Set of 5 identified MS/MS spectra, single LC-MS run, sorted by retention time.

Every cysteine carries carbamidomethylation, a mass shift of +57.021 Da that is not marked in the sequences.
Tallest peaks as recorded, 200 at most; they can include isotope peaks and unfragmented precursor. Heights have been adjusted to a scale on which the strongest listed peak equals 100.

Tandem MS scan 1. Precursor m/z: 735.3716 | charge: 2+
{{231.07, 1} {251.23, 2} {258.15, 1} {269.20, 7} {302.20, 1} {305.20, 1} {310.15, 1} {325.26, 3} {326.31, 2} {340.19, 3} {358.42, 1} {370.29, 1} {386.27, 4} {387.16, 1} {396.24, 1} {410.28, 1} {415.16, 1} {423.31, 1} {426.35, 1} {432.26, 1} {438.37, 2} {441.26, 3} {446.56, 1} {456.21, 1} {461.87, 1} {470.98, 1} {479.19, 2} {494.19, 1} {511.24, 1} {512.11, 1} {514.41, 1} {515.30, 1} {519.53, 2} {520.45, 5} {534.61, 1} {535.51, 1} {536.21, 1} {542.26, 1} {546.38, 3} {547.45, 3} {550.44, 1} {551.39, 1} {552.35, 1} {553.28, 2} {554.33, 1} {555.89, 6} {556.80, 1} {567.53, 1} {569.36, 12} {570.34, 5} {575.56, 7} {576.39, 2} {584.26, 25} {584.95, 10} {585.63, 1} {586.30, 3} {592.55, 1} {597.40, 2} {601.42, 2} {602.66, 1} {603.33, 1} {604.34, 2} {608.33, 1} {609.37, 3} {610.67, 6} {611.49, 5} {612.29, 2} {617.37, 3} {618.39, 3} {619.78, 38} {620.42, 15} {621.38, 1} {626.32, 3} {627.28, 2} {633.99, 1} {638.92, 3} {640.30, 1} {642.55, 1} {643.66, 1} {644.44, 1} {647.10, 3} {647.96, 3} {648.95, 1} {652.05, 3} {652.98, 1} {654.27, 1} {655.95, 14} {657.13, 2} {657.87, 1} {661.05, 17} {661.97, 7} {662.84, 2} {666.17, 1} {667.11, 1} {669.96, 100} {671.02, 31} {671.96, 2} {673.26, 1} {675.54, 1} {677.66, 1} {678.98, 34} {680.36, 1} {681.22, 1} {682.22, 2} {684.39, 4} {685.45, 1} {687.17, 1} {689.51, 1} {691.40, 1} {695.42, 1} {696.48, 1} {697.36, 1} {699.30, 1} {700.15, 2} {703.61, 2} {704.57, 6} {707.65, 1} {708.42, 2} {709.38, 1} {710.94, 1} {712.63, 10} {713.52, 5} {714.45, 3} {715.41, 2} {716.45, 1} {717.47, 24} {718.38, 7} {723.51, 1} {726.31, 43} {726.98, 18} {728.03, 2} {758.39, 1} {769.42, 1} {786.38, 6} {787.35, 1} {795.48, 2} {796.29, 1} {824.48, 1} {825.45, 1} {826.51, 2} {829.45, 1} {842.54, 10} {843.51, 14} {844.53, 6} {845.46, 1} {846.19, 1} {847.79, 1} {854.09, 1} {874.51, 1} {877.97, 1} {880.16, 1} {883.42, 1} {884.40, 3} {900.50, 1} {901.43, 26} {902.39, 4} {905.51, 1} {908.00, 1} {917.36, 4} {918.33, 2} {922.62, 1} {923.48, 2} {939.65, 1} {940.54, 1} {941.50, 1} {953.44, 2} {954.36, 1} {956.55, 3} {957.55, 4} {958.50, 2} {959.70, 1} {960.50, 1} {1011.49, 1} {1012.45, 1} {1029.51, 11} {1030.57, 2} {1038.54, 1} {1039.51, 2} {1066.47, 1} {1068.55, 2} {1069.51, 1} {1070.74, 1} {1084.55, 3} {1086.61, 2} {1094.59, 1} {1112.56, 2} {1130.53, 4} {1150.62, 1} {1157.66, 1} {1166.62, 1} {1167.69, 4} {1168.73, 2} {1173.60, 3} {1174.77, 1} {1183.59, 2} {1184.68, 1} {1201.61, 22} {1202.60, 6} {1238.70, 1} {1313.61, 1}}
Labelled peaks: 251.23 y2-H2O, 269.20 y2, 340.19 y3, 386.27 b3, 387.16 b3 isotope, 441.26 y4, 553.28 b5-NH3, 569.36 y5, 570.34 b5, 661.05 b12-H2O^2, 669.96 b12^2, 684.39 y6, 685.45 y6 isotope, 726.31 prec-H2O^2, 786.38 b7, 787.35 b7 isotope, 884.40 b8-NH3, 901.43 b8, 902.39 b8 isotope, 1029.51 b9, 1030.57 b9 isotope, 1084.55 y10, 1112.56 b10-H2O, 1130.53 b10, 1173.60 a11, 1183.59 b11-H2O, 1184.68 b11-H2O isotope, 1201.61 b11, 1202.60 b11 isotope
Rank 1: RTQPSSEN[+0.9840]KTAHL, probability 0.99
Modified residues: deamidation on N8 | Matched intensity: 37% | Taxon: Homo sapiens | Order not fixed by the main ion series: R1-Q3, P4-S5, S6-E7

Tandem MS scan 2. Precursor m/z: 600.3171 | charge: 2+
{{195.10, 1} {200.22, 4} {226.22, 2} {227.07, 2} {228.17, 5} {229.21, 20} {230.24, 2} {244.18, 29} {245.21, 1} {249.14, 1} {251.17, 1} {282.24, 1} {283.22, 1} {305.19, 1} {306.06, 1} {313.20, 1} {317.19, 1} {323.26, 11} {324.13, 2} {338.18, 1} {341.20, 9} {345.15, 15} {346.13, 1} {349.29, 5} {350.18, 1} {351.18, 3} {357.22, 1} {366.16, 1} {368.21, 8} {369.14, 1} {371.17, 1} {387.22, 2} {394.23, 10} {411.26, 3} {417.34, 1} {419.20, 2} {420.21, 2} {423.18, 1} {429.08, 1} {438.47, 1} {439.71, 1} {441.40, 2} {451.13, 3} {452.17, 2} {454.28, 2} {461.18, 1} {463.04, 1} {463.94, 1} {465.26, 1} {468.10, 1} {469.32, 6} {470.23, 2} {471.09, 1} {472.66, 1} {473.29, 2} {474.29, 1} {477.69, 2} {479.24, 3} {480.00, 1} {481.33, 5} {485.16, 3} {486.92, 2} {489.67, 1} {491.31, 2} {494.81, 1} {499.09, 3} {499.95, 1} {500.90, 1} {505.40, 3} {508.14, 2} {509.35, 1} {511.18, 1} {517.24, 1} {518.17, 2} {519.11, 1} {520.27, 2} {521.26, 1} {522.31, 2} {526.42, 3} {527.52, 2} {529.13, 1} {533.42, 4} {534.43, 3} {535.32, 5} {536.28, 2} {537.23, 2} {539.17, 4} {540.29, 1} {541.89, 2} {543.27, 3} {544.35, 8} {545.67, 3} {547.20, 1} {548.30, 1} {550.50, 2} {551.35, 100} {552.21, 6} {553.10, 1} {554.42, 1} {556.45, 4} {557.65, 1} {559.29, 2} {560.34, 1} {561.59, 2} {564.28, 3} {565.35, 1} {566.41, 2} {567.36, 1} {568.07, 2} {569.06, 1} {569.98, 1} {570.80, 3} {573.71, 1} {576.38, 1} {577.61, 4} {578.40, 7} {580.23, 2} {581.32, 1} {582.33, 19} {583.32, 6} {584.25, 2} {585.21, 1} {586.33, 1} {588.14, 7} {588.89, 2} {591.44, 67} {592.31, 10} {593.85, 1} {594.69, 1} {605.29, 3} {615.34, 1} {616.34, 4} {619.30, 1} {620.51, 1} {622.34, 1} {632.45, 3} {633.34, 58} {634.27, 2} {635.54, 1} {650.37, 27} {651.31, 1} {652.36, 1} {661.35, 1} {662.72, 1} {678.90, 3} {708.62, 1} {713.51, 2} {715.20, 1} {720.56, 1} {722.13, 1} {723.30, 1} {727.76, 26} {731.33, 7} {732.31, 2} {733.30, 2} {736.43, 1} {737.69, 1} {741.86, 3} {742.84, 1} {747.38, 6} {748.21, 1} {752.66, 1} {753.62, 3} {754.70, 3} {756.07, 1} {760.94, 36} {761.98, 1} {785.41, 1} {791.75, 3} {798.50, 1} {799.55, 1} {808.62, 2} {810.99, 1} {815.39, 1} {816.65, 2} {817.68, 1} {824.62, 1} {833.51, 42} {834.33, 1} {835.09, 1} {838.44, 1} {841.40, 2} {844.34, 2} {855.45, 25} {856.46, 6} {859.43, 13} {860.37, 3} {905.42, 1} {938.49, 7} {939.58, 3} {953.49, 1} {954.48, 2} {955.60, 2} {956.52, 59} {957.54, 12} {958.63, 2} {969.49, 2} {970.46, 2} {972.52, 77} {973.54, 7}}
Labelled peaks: 200.22 a2, 227.07 y2-NH3, 228.17 b2, 244.18 y2, 323.26 b3-H2O, 341.20 b3, 345.15 y3, 469.32 b4, 470.23 b4 isotope, 473.29 y4, 474.29 y4 isotope, 591.44 prec-H2O^2, 731.33 y6, 732.31 y6 isotope, 855.45 b7, 856.46 b7 isotope, 859.43 y7, 860.37 y7 isotope, 938.49 b8-H2O, 956.52 b8, 957.54 b8 isotope, 972.52 y8, 973.54 y8 isotope
Rank 1: NLLKEEQTPQ, probability 0.99
Modified residues: none | Matched intensity: 36% | Taxon: Homo sapiens | Order not fixed by the main ion series: N1-L2, P9-Q10

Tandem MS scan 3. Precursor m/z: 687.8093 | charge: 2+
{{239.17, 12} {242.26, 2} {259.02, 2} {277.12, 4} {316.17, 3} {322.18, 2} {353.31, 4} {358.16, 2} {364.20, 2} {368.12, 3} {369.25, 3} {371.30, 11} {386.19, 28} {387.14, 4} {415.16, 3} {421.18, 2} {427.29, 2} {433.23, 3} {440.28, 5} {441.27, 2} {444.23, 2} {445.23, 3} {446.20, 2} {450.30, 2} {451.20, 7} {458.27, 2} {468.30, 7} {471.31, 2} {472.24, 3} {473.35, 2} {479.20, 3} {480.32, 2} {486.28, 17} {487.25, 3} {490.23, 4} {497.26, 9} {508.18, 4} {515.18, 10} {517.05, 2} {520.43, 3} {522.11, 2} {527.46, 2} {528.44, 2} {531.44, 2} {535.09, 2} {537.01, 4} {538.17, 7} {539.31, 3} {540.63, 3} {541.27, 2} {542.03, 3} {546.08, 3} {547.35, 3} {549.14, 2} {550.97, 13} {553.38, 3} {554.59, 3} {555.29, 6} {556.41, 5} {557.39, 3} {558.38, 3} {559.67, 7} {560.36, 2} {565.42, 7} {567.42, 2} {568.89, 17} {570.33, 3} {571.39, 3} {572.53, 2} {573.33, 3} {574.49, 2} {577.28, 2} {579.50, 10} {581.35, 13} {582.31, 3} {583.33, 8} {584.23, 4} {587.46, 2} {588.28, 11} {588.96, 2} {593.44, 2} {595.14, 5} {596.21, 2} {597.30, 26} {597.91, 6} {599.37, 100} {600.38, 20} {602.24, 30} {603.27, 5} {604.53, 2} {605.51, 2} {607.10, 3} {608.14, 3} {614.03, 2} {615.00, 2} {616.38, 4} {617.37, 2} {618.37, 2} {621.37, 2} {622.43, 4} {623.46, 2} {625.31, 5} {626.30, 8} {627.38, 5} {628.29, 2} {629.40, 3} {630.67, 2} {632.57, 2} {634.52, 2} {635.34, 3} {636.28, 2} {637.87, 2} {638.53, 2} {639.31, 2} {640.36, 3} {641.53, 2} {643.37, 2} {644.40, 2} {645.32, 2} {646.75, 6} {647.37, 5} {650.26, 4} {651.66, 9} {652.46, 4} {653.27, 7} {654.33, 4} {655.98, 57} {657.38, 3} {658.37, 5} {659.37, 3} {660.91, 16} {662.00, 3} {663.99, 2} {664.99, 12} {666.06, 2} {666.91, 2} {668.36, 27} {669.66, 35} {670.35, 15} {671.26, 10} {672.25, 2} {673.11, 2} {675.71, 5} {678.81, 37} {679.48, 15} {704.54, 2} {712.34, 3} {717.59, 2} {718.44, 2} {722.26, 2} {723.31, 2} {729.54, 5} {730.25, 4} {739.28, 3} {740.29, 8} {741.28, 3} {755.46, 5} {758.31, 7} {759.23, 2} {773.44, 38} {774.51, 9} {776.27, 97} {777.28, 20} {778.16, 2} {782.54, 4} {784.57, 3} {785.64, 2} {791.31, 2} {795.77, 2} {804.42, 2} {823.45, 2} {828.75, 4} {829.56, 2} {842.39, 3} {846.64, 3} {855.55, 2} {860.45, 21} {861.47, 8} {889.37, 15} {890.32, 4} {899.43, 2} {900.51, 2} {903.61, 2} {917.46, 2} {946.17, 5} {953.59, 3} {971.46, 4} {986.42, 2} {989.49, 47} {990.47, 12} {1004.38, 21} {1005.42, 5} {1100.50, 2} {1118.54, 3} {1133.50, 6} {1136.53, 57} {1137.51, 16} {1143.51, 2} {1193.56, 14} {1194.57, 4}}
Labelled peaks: 239.17 y2, 353.31 b3-H2O, 368.12 y3-H2O, 371.30 b3, 386.19 y3, 387.14 y3 isotope, 468.30 b4-H2O, 486.28 b4, 487.25 b4 isotope, 497.26 y4-H2O, 515.18 y4, 568.89 b10^2, 581.35 b5-H2O, 597.30 b11^2, 599.37 b5, 600.38 b5 isotope, 602.24 y5, 603.27 y5 isotope, 668.36 b6-H2O, 678.81 prec-H2O^2, 758.31 y7-H2O, 759.23 y7-H2O isotope, 773.44 b7, 774.51 b7 isotope, 776.27 y7, 777.28 y7 isotope, 860.45 b8, 861.47 b8 isotope, 889.37 y8, 890.32 y8 isotope, 971.46 b9-H2O, 989.49 b9, 990.47 b9 isotope, 1004.38 y9, 1005.42 y9 isotope, 1118.54 b10-H2O, 1133.50 y10, 1136.53 b10, 1137.51 b10 isotope, 1193.56 b11, 1194.57 b11 isotope
Rank 1: KLEN[+0.9840]LSSSEM[+15.9949]GY, probability 0.99
Modified residues: deamidation on N4 and oxidation on M10 | Matched intensity: 55% | Taxon: Homo sapiens | Order not fixed by the main ion series: K1-L2

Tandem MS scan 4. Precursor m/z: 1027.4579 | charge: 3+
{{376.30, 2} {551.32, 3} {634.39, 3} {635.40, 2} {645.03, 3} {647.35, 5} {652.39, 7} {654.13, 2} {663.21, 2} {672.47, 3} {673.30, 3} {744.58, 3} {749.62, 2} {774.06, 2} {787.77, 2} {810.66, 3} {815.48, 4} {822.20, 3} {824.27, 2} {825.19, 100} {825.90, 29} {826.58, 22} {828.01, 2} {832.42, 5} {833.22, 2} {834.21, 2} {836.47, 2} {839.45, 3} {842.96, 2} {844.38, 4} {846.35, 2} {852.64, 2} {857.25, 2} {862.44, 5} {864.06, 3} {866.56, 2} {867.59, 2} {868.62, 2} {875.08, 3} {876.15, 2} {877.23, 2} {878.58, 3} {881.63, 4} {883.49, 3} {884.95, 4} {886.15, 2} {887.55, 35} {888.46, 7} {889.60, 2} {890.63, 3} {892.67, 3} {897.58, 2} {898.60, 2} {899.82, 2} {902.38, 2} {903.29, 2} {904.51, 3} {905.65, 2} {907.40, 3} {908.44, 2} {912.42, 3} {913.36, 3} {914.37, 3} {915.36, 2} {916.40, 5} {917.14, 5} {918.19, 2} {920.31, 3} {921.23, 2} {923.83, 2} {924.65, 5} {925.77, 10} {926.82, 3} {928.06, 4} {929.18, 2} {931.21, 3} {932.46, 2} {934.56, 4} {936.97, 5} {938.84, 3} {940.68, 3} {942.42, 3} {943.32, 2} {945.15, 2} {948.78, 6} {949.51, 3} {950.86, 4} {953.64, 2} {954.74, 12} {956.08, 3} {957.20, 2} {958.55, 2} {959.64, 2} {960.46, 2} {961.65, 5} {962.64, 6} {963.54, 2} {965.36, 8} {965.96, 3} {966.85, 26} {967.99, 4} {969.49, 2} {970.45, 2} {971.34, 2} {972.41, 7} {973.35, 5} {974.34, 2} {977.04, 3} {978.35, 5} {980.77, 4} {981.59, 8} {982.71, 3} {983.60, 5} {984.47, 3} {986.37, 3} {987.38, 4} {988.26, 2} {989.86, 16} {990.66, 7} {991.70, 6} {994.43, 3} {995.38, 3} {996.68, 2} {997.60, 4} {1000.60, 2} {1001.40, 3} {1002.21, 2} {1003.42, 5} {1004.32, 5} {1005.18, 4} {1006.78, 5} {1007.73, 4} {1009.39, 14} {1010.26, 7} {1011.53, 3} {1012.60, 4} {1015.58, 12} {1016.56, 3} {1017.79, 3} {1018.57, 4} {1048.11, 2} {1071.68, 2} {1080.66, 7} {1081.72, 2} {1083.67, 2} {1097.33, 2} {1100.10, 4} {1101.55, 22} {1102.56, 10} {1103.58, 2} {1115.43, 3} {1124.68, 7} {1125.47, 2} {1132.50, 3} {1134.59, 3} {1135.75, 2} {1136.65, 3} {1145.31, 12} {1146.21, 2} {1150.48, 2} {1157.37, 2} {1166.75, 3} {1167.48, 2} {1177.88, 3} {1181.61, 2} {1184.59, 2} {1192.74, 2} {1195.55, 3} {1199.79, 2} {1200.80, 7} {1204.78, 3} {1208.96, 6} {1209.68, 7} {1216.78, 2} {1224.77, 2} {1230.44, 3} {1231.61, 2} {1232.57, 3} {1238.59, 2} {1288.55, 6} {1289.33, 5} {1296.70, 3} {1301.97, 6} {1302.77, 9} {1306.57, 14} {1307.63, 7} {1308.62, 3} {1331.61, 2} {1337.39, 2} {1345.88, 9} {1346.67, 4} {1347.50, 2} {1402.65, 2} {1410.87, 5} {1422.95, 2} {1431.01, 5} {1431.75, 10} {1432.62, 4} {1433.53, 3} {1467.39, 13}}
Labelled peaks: 672.47 y6, 832.42 y7, 887.55 y17^2, 925.77 b17^2, 954.74 y26^3 or b26^3, 965.36 y18^2, 989.86 b18^2, 1101.55 y10, 1102.56 y10 isotope, 1145.31 y21^2, 1306.57 b11, 1307.63 b11 isotope, 1331.61 y12, 1345.88 y24^2
Rank 1: AFGNSWQEETRPGCGATEPGDCPKLDSL via the M+1 peak, probability 0.99
Modified residues: only the fixed ones | Matched intensity: 17% | Taxon: Homo sapiens | Order not fixed by the main ion series: A1-N4, S5-Q7, E8-T10, P12-A16, P19-D21, P23-L28

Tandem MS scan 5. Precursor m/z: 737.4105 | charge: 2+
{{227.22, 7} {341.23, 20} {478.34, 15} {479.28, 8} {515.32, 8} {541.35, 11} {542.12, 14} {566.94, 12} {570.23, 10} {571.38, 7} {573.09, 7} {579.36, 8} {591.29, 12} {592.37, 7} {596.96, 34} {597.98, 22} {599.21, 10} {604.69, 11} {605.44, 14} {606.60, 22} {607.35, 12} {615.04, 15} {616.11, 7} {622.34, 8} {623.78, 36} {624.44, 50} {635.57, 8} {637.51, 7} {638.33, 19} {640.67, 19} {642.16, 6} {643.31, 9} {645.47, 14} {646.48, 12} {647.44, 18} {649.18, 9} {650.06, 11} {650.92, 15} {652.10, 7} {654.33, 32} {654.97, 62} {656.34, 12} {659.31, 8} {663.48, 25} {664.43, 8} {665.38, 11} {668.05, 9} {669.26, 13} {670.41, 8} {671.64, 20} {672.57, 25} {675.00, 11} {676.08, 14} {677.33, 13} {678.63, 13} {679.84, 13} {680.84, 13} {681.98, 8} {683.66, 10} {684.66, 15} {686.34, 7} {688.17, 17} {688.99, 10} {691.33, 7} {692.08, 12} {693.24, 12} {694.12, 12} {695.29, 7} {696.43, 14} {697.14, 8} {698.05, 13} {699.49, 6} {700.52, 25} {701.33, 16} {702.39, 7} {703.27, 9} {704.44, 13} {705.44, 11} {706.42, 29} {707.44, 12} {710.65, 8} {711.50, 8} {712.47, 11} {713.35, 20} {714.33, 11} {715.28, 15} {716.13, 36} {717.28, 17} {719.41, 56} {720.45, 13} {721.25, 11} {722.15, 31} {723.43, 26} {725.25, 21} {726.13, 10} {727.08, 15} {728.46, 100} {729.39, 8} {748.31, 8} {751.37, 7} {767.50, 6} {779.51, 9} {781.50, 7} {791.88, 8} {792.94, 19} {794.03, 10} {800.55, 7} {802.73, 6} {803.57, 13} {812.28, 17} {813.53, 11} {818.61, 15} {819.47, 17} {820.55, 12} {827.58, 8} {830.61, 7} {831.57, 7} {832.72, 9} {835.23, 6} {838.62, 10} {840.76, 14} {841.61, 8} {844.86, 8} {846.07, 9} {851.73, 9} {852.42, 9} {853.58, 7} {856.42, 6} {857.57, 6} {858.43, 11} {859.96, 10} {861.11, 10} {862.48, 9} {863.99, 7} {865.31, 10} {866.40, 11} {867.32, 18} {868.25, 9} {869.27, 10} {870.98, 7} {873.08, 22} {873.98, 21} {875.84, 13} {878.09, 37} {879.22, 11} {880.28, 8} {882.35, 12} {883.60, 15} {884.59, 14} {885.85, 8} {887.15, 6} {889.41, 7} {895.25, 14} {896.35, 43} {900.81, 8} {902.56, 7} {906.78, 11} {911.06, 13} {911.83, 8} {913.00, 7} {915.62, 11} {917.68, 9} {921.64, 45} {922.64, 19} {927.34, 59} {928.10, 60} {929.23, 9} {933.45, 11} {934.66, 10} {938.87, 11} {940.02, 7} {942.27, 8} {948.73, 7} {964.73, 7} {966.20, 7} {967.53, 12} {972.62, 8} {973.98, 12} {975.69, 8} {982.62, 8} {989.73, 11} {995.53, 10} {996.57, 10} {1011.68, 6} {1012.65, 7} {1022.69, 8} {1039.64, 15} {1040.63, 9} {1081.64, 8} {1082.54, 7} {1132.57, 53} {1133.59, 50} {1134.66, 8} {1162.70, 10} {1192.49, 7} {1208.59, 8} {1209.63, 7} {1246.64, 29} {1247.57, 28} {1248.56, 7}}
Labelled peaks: 227.22 b2, 341.23 b3, 478.34 y4, 591.29 y5, 623.78 y11^2, 654.33 b6, 706.42 y6, 707.44 y6 isotope, 767.50 b7, 819.47 y7, 882.35 b8, 995.53 b9, 1132.57 y10, 1208.59 b11, 1246.64 y11, 1247.57 y11 isotope
Rank 1: LINPTDLDIGRVF via the M+1 peak, probability 0.99
Modified residues: none | Matched intensity: 11% | Taxon: Homo sapiens | Order not fixed by the main ion series: P4-D6, G10-R11, V12-F13

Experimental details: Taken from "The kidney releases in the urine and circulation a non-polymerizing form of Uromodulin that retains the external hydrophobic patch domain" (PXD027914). Origin (species): Homo sapiens. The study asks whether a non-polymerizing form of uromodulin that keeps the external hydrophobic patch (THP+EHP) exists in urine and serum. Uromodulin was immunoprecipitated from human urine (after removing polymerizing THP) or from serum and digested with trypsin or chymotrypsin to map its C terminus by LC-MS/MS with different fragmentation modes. Sample conditions: method: Orbitrap Fusion Lumos, chymotrypsin digest, CID. Proteolytic enzyme: chymotrypsin. How were the ions fragmented? By CID. MS2 resolution: low (0.5 m/z tolerance).